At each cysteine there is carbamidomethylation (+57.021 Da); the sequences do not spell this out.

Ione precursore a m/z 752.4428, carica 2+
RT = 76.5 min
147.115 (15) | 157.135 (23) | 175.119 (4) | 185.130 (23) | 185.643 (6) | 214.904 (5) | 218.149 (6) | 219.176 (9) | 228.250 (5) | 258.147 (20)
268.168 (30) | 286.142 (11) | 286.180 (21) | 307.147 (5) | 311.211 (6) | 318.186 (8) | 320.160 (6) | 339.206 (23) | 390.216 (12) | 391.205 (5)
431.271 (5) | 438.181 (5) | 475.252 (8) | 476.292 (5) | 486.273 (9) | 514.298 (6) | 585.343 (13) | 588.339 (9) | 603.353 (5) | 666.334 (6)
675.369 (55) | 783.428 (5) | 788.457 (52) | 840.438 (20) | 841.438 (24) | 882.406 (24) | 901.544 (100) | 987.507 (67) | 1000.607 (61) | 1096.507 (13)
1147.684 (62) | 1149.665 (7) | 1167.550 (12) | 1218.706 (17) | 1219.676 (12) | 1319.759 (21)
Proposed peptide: ALTAFVLISLQEAK
Reliability: confident, 99%
Mods: none
Chemical formula: C70H118N16O20
Error: +0.1 ppm
Backbone bonds with an ion: 11 of 13
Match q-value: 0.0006
Organism: Homo sapiens
Measured neutral mass: 1502.871 Da
Ions assigned: y1 (147.115), a2 (157.135), b2 (185.130), y2 (218.149), b3-H2O (268.168), b3 (286.180), int(AFV) (318.186), int(TAF) (320.160), b4-H2O (339.206), y4 (475.252), b5-H2O (486.273), b6-H2O (585.343), y5 (588.339), b6 (603.353), y6 (675.369), y7 (788.457), y8 (901.544), y9 (1000.607), y10 (1147.684), y11 (1218.706), y12 (1319.759)

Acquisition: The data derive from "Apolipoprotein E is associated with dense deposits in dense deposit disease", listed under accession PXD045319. This sample is of Homo sapiens origin. Sample conditions: material: laser-microdissected glomeruli (FFPE kidney biopsy); clinical group: C3 glomerulonephritis. Cleaved with trypsin.